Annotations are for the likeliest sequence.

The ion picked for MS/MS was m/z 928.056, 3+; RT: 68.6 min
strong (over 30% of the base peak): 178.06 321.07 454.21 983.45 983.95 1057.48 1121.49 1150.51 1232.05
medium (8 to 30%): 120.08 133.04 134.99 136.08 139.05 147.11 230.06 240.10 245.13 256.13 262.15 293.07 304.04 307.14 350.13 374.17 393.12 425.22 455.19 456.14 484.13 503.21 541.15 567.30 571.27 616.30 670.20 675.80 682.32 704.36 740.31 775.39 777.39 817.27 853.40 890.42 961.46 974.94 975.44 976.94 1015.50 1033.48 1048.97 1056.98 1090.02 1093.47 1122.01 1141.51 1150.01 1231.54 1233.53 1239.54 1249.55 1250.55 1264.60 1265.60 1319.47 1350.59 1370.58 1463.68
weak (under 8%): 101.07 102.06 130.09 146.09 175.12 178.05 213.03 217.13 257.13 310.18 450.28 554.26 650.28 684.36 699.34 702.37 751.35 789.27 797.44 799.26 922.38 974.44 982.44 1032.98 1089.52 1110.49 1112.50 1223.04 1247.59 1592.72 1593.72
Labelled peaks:
147.11	y1 +K
307.14	y2 +C[Carbamidomethyl]
454.21	y3 +F
567.30	y4 +L
704.36	y5 +H
775.39	y6 +A
890.42	y7 +D
961.46	y8 +A
1121.49	y9 +C[Carbamidomethyl]
1249.55	y10 +Q
1350.59	y11 +T
675.80	y11²⁺
1463.68	y12 +L
1592.72	y13 +E
983.45	y16²⁺ +PFE
1056.98	y17²⁺ +F
1150.01	y19²⁺ +GE
1231.54	y20²⁺ +Y
321.07	b2 +C[Carbamidomethyl]C[Carbamidomethyl]
484.13	b3 +Y
541.15	b4 +G
670.20	b5 +E
817.27	b6 +F
1319.47	b10
130.09	y1-NH3
974.44	y16-H2O²⁺
974.94	y16-NH3²⁺
1112.50	y18-H2O²⁺
1141.51	y19-NH3²⁺
1223.04	y20-NH3²⁺
799.26	b6-H2O
133.04	a1
293.07	a2
456.14	a3
789.27	a6
922.38	precursor-NH3³⁺
217.13	internal FP-CO
245.13	internal FP
350.13	internal YGE
374.17	internal EFP
503.21	internal PFEE
616.30	internal PFEEL
101.07	imm. Q
102.06	imm. E
120.08	imm. F
136.08	imm. Y
975.44	y16-NH3²⁺ isotope
983.95	y16²⁺ isotope
1057.48	y17²⁺ isotope
1150.51	y19²⁺ isotope
1232.05	y20²⁺ isotope
1250.55	y10 isotope
1593.72	y13 isotope
Best hit: C[Carbamidomethyl]C[Carbamidomethyl]YGEFPFEELTQC[Carbamidomethyl]ADAHLFC[Carbamidomethyl]K
Estimated confidence: secure
Other candidates: none in contention
Chemical formula: C121H172N30O38S4; Calculated monoisotopic mass: 2781.1332 Da; Intensity explained: 67%; Cleavages seen: 18 of 21; Protein's organism: Homo sapiens

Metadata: This sample is of Homo sapiens origin. Sample details: strain: U2OS; material: cells; method: Q Exactive HF; fraction: F4. Peptides were generated by digestion with trypsin. Fragmentation method: HCD.